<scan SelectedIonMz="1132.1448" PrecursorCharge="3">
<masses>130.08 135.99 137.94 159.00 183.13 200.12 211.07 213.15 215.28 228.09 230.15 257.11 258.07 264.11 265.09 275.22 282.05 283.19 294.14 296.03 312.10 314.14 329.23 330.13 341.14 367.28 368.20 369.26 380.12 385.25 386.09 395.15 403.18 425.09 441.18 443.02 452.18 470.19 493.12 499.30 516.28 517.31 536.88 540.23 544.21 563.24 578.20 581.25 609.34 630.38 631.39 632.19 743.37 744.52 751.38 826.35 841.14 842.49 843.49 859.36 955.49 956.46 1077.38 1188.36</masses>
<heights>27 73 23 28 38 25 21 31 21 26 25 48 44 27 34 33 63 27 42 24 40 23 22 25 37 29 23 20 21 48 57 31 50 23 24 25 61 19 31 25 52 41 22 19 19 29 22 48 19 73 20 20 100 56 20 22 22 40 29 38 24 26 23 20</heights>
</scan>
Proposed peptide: S[Phospho]PDLGEYDPLTQADSDES[Phospho]EDDLVLNLQQK, unlikely, 35%; S[Phospho]PDLGEYDPLTQADS[Phospho]DESEDDLVLNLQQK, unlikely, 35%; S[Phospho]PDLGEYDPLT[Phospho]QADSDESEDDLVLNLQQK, unlikely, 30%
Localization is not certain.
Explained peaks (top candidate): y2 = 275.22, y3 = 403.18, y4 = 516.28, y5 = 630.38, y6 = 743.37, y7 = 842.49, y8 = 955.49, b2 = 265.09, b3 = 380.12, b4 = 493.12, y1-NH3 = 130.08, y2-H2O = 257.11, y3-H2O = 385.25, y4-NH3 = 499.30, b3-H3PO4 = 282.05, b4-H3PO4 = 395.15, b5-H3PO4 = 452.18, b6-H3PO4 = 581.25, b8-H3PO4 = 859.36, b9-H3PO4 = 956.46, b15-H2O²⁺ = 826.35, imm Y = 135.99, y5 13C = 631.39, y6 13C = 744.52

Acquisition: This sample is of Mus musculus origin. Note that the instrument was Orbitrap Fusion Lumos. Fragment m/z values are accurate only to about 0.5.